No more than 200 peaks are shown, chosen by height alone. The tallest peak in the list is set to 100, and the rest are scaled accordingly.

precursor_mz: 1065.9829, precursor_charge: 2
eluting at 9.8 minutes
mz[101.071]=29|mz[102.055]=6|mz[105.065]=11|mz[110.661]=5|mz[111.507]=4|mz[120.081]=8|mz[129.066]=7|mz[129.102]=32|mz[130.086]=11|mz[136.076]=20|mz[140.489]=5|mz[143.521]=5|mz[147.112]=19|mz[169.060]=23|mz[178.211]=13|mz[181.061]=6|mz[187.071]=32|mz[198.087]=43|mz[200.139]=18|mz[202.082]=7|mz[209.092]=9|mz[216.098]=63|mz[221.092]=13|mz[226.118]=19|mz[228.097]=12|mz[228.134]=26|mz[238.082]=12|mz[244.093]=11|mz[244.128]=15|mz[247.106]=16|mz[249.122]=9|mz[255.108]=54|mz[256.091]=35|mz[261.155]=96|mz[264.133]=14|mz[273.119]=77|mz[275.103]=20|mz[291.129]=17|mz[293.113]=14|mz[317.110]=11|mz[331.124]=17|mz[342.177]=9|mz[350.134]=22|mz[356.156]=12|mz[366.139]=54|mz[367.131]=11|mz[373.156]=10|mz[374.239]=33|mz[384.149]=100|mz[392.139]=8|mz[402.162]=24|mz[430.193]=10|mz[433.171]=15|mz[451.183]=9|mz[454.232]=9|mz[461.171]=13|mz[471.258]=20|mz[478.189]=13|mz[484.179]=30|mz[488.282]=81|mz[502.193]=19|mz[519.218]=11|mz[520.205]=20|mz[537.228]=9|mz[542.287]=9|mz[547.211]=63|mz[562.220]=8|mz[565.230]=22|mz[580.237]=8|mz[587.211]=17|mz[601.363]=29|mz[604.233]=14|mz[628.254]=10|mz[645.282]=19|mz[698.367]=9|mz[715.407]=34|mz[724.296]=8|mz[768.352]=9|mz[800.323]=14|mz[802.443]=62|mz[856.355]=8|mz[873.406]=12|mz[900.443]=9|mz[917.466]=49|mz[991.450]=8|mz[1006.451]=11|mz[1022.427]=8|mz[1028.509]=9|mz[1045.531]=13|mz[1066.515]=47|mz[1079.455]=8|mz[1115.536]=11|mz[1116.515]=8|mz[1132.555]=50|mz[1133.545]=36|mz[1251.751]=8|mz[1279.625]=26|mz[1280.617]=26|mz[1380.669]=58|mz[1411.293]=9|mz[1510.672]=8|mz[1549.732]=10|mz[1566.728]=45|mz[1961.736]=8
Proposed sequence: EGSQYGETFSQDSNLNLNK, probability 99%
Theoretical neutral mass: 2129.9502 Da
Mass error: +0.5 ppm
Bonds covered: 15 of 18
Measured neutral mass: 2129.951 Da
Order not fixed by the main ion series: E1-G2, S3-Q4, G6-E7
Labelled peaks:
101.071: imm Q
102.055: a1
120.081: imm F
129.102: y1-18
130.086: y1-17
136.076: imm Y
147.112: y1
169.060: b2-18
187.071: b2
198.087: internal SQ-18
200.139: internal NL-28
202.082: internal SN
216.098: internal SQ
221.092: internal YG
228.134: internal NL
244.093: internal QD
244.128: y2-17
249.122: internal TF
255.108: internal GSQ-18
256.091: b3-18
261.155: y2
273.119: internal GSQ
317.110: internal DSN
331.124: internal SQD
342.177: internal NLN
350.134: internal YGE
374.239: y3
384.149: b4-18
402.162: b4
430.193: internal DSNL
451.183: internal YGET
471.258: y4-17
478.189: internal QYGE
488.282: y4
537.228: a5
547.211: b5-18
565.230: b5
601.363: y5
604.233: b6-18
715.407: y6
802.443: y7
900.443: y8-17
917.466: y8
1028.509: y9-17
1045.531: y9
1115.536: y10-17
1132.555: y10
1279.625: y11
1380.669: y12
1566.728: y14

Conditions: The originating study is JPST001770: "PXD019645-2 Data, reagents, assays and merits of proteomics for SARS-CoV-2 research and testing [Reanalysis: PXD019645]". Cleaved with trypsin. MS used: Orbitrap Fusion Lumos.